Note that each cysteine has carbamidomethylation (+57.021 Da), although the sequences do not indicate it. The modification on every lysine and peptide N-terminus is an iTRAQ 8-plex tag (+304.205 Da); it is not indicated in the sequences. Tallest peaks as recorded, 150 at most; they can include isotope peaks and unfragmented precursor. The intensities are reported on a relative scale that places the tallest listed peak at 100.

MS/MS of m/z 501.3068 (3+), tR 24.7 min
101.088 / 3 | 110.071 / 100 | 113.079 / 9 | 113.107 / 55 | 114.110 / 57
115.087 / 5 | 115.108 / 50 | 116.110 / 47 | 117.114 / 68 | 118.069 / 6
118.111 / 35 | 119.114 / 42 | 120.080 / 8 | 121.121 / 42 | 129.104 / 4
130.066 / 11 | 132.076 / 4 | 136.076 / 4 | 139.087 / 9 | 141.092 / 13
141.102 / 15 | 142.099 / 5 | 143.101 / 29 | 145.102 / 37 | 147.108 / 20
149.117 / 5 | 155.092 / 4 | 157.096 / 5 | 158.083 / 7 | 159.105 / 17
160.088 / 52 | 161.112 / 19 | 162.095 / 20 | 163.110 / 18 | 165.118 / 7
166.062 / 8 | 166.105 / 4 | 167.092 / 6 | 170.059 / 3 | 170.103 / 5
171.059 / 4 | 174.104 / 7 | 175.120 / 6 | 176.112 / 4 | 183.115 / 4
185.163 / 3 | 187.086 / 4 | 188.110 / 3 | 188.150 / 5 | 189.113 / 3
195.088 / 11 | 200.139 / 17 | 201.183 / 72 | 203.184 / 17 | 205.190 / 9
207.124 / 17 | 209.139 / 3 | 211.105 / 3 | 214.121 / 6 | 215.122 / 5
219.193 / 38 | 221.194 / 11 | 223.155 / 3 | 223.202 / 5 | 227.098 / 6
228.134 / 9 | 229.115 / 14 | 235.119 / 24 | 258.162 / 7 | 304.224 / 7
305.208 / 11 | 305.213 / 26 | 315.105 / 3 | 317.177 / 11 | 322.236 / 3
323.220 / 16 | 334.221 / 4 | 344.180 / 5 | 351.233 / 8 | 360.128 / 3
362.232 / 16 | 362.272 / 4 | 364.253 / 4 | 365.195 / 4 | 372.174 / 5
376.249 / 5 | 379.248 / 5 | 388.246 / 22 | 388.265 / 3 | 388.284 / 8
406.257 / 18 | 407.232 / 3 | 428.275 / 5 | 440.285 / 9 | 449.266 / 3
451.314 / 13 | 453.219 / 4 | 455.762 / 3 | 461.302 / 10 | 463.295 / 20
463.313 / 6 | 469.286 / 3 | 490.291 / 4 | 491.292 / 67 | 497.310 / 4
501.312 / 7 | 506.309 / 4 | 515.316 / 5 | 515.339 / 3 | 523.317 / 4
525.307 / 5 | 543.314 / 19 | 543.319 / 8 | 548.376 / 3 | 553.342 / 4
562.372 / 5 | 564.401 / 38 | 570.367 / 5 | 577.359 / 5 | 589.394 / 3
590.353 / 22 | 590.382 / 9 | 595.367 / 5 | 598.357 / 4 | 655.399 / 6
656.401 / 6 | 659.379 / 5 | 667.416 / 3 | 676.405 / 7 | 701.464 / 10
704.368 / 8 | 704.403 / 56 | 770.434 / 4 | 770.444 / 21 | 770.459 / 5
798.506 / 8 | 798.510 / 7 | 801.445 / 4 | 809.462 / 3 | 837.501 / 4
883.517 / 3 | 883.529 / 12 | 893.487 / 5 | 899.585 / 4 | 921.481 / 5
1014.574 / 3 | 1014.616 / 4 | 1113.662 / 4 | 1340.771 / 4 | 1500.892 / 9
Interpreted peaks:
Imm-H	110.071
reporter ion	113.107
reporter ion	114.110
reporter ion	115.108
reporter ion	116.110
reporter ion	117.114
reporter ion	118.111
reporter ion	119.114
reporter ion	121.121
whole tag	305.213
y3(2+)	351.233
a1	463.295
b1	491.292
y6(2+)	506.309
a2	562.372
y2	564.401
b2	590.353
internal PHK	667.416
a3	676.405
y3	701.464
b3	704.403
y4	798.510
b4	801.445
b5-NH3	921.481
Candidate: WVNPHKL
P(correct): 95%
Other candidates: -
PTMs: only the fixed ones
Chemical formula: C57[13C]14H112N18[15N]2O15
Calculated monoisotopic mass: 1500.9026 Da
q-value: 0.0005
Protein match: Glucose-6-phosphate 1-dehydrogenase X (G6pdx, Q00612)
Protein positions: 509-515

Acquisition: The sample analysed here came from Mus musculus. Conditions of this sample: material: cultured fibroblast cells; time: 24 h treatment; medium: DMEM with 10% fetal bovine serum; mixed in run: normal NIH-3T3 and Ras-transformed NIH-3T3 cells treated with vehicle (DMSO), geldanamycin, PU-H71 or pochoxime A. Protease for the digest: trypsin. What were the spectra measured on? TripleTOF 5600.